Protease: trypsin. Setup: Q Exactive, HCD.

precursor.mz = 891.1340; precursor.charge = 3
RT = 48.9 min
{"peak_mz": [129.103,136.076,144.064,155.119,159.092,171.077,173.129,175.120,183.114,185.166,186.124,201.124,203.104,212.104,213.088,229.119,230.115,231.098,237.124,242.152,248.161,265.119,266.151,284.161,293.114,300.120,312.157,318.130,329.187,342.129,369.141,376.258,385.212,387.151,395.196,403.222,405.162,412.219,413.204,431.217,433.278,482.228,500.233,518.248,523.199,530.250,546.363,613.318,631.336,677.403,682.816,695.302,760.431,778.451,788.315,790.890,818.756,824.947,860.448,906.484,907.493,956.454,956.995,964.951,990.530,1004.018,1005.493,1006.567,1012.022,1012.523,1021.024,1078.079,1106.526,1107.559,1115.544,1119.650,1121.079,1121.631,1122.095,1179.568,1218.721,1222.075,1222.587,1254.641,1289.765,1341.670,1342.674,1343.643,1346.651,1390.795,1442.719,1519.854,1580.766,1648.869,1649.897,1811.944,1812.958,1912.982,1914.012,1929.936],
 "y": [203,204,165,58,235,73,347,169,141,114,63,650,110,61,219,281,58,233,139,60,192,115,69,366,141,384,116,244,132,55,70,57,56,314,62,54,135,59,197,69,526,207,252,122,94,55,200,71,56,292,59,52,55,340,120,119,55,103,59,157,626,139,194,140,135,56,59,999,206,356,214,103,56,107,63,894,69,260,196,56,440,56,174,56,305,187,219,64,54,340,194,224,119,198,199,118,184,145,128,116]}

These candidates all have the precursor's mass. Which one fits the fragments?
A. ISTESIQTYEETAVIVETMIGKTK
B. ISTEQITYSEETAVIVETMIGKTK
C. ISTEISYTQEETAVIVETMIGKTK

A - ISTESIQTYEETAVIVETMIGKTK. b and y ions with a match: 27 for A, 19 for B and 21 for C.

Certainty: very strong, 99%
Ion assignments:
129.103 → y(1)-H2O+
136.076 → Imm-Y
173.129 → a(2)+
183.114 → b(2)-H2O+
186.124 → int. GK
201.124 → b(2)+
203.104 → int. TE-CO
212.104 → int. QT-H2O
213.088 → int. TE-H2O
229.119 → int. VE
230.115 → int. QT
231.098 → int. TE
237.124 → int. TY-CO
242.152 → int. IQ
248.161 → y(2)+
265.119 → int. TY
284.161 → b(3)-H2O+
293.114 → int. YE
300.120 → int. STE-H2O
318.130 → int. STE
376.258 → y(3)+
403.222 → a(4)+
405.162 → int. STES
413.204 → b(4)-H2O+
431.217 → b(4)+
433.278 → y(4)+
500.233 → b(5)-H2O+
518.248 → b(5)+
546.363 → y(5)+
613.318 → b(6)-H2O+
631.336 → b(6)+
677.403 → y(6)+
760.431 → y(14)++
778.451 → y(7)+
824.947 → y(15)++
860.448 → b(8)+
906.484 → y(16)++
907.493 → y(8)+
956.995 → y(17)++
1005.493 → b(9)-H2O+
1006.567 → y(9)+
1012.022 → y(18)-H2O++
1012.523 → y(18)-NH3++
1021.024 → y(18)++
1119.650 → y(10)+
1121.079 → y(20)++
1218.721 → y(11)+
1254.641 → b(23)-NH3++
1289.765 → y(12)+
1390.795 → y(13)+
1519.854 → y(14)+
1648.869 → y(15)+
1811.944 → y(16)+
1812.958 → y(16)+ isotope
1912.982 → y(17)+